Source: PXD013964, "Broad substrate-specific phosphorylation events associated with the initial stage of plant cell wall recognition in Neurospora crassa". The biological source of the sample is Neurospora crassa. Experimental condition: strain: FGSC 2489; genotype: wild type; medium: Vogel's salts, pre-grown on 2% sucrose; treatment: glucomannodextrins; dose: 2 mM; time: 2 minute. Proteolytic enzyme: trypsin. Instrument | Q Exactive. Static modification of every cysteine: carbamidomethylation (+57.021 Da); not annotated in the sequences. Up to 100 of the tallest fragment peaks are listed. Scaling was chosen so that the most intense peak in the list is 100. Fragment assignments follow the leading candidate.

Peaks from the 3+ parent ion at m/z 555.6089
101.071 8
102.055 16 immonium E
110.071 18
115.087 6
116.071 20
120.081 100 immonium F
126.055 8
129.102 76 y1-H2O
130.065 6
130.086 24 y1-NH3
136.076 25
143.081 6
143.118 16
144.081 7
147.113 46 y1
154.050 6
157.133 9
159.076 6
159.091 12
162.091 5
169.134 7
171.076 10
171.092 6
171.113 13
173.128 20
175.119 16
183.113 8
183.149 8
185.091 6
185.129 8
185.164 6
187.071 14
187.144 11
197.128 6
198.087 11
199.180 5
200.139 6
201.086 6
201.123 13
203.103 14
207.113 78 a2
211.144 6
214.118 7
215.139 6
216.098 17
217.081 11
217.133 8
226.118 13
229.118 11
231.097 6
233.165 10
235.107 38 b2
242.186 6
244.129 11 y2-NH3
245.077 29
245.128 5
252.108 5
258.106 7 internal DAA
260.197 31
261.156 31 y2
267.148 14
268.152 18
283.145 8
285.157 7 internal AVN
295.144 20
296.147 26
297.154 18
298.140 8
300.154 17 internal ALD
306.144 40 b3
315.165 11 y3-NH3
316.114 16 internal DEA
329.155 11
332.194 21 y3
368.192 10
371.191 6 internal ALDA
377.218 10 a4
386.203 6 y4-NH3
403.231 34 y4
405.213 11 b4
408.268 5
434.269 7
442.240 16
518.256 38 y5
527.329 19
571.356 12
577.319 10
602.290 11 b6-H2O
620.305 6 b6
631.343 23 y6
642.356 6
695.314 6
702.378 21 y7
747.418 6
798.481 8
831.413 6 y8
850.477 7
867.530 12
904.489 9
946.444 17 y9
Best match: SFAVNTVDEALDAANK (99%)
Error: -0.3 ppm
Intensity explained: 48%
Bond coverage: 13 of 15
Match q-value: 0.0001
Protein match: Carbamoyl phosphate synthase arginine-specific large chain, mitochondrial (arg-3, Q7SH52)
Location: 230-245
Organism: Neurospora crassa
Order not shown by the fragments: S1-F2, N5-T6